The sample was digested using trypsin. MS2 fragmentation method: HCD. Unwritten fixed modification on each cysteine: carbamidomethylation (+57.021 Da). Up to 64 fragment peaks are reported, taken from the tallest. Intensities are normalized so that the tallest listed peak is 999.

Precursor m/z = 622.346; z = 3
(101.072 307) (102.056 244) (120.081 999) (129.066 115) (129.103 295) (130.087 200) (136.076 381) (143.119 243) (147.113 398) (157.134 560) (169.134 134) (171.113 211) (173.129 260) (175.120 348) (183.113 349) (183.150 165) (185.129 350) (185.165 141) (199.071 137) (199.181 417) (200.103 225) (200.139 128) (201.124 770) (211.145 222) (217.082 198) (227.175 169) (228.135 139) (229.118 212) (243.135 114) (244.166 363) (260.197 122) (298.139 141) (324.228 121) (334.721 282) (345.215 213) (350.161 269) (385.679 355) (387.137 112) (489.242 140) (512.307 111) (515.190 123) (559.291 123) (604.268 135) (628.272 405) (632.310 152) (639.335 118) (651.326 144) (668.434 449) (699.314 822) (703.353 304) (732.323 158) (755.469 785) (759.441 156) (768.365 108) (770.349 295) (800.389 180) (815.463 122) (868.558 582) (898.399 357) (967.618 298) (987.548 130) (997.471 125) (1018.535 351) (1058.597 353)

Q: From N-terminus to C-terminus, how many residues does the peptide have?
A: Its length is 18 residues.

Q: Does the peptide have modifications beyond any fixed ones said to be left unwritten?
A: Modifications to report: none.

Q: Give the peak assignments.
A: 147.113 = y(1); 244.166 = y(2); 345.215 = y(3); 668.434 = y(6); 334.721 = y(6)^2; 755.469 = y(7); 868.558 = y(8); 967.618 = y(9); 387.137 = b(3); 515.190 = b(5); 628.272 = b(6); 699.314 = b(7); 770.349 = b(8); 898.399 = b(9); 997.471 = b(10); 129.103 = y(1)-H2O; 130.087 = y(1)-NH3; 298.139 = int. PEA; 324.228 = int. PLL; 101.072 = imm Q; 102.056 = imm E

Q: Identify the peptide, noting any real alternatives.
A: CPEAGLAAQVISPLLTPK 99%

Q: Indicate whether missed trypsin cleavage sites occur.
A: None.